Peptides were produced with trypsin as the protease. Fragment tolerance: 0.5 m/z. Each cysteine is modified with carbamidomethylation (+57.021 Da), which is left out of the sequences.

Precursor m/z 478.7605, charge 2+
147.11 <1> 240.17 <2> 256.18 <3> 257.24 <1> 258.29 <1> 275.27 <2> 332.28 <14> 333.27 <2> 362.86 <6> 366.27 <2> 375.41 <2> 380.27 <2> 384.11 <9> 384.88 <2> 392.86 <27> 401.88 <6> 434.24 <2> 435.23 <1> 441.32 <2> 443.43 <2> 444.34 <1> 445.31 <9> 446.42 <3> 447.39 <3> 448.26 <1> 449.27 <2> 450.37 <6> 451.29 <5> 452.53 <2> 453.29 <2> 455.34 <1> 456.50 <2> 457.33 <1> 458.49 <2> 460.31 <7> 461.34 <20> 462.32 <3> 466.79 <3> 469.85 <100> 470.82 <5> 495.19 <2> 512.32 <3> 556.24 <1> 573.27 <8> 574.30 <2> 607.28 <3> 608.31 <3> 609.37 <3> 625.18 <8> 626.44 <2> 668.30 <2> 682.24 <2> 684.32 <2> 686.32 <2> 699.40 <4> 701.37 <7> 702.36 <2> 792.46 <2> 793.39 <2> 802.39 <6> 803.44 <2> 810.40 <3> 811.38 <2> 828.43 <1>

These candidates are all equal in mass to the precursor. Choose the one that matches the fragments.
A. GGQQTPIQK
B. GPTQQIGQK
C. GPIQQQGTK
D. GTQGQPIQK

Candidate B. Totals of matched b and y ions: 5 for A, 15 for B, 5 for C and 5 for D.

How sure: 99%
Fragment ions: {"469.85": "precursor-H2O++", "392.86": "y7-H2O++", "332.28": "y3", "384.11": "b4", "445.31": "y4", "625.18": "b6", "573.27": "y5", "701.37": "y6", "450.37": "y8++", "802.39": "y7", "810.40": "b8", "256.18": "b3", "608.31": "b6-NH3", "446.42": "y4 13C", "512.32": "b5", "607.28": "b6-H2O", "574.30": "y5 13C", "684.32": "y6-NH3", "803.44": "y7 13C", "495.19": "b5-NH3", "702.36": "y6 13C", "811.38": "b8 13C"}